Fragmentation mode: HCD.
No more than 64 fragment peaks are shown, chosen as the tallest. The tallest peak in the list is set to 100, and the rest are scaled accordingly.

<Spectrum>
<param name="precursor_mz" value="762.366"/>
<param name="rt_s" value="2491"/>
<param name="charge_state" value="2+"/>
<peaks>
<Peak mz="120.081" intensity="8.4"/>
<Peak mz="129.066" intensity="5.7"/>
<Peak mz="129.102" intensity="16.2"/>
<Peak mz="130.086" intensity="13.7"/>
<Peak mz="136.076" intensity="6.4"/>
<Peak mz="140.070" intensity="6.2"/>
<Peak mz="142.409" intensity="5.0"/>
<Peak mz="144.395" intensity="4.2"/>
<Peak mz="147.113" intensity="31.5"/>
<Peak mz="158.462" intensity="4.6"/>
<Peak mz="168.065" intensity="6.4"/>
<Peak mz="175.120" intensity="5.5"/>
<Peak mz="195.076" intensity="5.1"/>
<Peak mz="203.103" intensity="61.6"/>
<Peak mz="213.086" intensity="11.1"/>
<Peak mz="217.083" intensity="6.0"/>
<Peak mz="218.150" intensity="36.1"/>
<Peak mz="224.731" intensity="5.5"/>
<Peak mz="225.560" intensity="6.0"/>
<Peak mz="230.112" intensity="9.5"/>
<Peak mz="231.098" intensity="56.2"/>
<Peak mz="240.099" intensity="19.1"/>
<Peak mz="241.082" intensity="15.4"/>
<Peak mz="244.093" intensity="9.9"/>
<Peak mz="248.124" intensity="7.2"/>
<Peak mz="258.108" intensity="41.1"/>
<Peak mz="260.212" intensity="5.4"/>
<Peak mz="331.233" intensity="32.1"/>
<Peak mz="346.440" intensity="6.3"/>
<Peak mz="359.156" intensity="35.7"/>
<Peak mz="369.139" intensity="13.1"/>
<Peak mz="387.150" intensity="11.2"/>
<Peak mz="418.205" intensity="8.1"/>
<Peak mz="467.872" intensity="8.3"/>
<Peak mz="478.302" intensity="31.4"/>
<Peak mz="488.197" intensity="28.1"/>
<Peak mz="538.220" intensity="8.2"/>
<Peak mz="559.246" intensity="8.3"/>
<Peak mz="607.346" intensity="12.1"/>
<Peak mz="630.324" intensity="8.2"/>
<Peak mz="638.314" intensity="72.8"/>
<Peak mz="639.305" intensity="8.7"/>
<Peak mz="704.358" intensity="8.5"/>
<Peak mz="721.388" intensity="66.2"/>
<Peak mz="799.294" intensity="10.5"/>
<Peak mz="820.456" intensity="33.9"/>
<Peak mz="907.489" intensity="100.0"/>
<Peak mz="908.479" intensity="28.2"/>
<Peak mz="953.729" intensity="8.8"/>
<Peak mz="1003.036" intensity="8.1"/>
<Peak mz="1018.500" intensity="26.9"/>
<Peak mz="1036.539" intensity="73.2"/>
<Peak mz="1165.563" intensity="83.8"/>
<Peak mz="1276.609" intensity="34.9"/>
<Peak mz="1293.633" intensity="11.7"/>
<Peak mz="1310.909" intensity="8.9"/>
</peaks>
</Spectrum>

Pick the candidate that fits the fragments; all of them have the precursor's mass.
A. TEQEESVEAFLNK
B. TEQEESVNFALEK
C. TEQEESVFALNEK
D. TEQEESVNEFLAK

D; TEQEESVNEFLAK. Matched b and y ions per candidate: 10 for A, 11 for B, 10 for C and 14 for D.

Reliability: near certain
Peak labels: 907.489 -> y8, 1165.563 -> y10, 1036.539 -> y9, 638.314 -> y11-H2O(2+), 721.388 -> y6, 203.103 -> a2, 231.098 -> b2, 258.108 -> EQ internal, 218.150 -> y2, 359.156 -> b3, 1276.609 -> y11-NH3, 820.456 -> y7, 331.233 -> y3, 147.113 -> y1, 478.302 -> y4, 488.197 -> b4, 240.099 -> EQ-H2O internal, 129.102 -> y1-H2O, 130.086 -> y1-NH3, 369.139 -> EQE-H2O internal, 607.346 -> y5, 1293.633 -> y11, 387.150 -> EQE internal, 213.086 -> b2-H2O, 244.093 -> NE internal, 230.112 -> EQ-CO internal, 704.358 -> y6-NH3, 120.081 -> immonium F, 217.083 -> ES internal